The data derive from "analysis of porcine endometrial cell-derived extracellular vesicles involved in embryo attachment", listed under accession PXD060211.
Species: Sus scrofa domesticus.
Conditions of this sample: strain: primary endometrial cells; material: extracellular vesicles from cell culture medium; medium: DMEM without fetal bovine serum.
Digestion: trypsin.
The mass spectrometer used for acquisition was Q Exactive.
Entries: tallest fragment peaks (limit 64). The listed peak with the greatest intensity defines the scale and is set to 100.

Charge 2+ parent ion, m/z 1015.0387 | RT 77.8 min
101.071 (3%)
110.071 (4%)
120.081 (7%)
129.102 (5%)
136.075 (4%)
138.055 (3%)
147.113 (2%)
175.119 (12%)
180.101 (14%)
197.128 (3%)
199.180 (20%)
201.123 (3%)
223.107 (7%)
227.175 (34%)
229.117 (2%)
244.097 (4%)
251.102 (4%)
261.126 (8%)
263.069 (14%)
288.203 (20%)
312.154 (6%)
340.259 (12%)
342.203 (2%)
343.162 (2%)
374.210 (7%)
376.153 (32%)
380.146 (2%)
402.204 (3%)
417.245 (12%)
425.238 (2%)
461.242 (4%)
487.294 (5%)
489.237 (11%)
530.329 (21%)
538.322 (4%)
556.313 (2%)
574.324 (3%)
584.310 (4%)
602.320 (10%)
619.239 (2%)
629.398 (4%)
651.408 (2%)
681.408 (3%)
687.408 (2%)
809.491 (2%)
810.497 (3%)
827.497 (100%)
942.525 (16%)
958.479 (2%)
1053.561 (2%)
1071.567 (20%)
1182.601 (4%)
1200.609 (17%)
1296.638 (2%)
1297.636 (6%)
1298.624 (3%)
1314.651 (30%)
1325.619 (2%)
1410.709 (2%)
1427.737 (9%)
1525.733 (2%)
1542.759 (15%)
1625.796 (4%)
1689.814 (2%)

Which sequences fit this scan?
ILLM[+15.9949]DLNEEDPTVLELR
Reliability: strong
Alternative assignments: none found

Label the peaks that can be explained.
175.119 y1 | 288.203 y2 | 417.245 y3 | 530.329 y4 | 629.398 y5 | 827.497 y7 | 942.525 y8 | 1071.567 y9 | 1200.609 y10 | 1314.651 y11 | 1427.737 y12 | 1542.759 y13 | 227.175 b2 | 340.259 b3 | 487.294 b4 | 602.320 b5 | 809.491 y7-H2O | 1053.561 y9-H2O | 1182.601 y10-H2O | 1296.638 y11-H2O | 1297.636 y11-NH3 | 1410.709 y12-NH3 | 1525.733 y13-NH3 | 1625.796 y14-CH4SO | 538.322 b5-CH4SO | 584.310 b5-H2O | 651.408 b6-CH4SO | 199.180 a2 | 574.324 a5 | 201.123 TV internal | 229.117 DL internal | 261.126 LM[+15.9949] internal | 263.069 M[+15.9949]D internal | 342.203 VLE internal | 343.162 DLN internal | 374.210 LLM[+15.9949] internal | 376.153 LM[+15.9949]D internal | 489.237 LLM[+15.9949]D internal | 810.497 y7-H2O iso1